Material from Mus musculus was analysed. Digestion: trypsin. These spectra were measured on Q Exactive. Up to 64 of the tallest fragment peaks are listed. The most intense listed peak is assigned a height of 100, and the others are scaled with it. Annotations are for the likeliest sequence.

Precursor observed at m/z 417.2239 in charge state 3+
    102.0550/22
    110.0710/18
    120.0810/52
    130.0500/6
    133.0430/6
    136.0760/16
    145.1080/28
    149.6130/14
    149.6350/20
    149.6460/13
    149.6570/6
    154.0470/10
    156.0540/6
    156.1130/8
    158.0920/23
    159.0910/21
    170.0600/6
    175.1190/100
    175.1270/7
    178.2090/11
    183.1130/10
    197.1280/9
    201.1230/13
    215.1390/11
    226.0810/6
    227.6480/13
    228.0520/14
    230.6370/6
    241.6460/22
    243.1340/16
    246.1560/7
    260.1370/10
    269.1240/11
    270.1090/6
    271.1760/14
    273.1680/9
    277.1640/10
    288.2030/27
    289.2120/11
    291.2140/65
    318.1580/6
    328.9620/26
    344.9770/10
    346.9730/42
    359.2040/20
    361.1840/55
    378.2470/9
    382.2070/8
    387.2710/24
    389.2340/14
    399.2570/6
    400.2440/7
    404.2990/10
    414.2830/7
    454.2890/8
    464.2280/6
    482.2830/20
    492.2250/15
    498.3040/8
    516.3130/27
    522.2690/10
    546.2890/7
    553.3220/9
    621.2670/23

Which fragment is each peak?
175.1190 (y1 +R), 288.2030 (y2 +L), 387.2710 (y3 +V), 516.3130 (y4 +E), 246.1560 (b1 +[iTRAQ4plex]-T), 361.1840 (b2 +D), 492.2250 (b3 +M), 621.2670 (b4 +E), 158.0920 (y1-NH3), 271.1760 (y2-NH3), 498.3040 (y4-H2O), 464.2280 (a3), 102.0550 (immonium E), 145.1080 (whole tag)

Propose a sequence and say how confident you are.
[iTRAQ4plex]-TDMELEVLR (confident)

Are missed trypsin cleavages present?
The peptide contains none.

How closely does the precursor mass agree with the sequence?
Theoretical m/z = 417.2241, thus error = -0.6 ppm.

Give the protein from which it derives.
Xaa-Pro dipeptidase (Pepd, Q11136), residues 188 to 196.

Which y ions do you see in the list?
y1, y2, y3 and y4.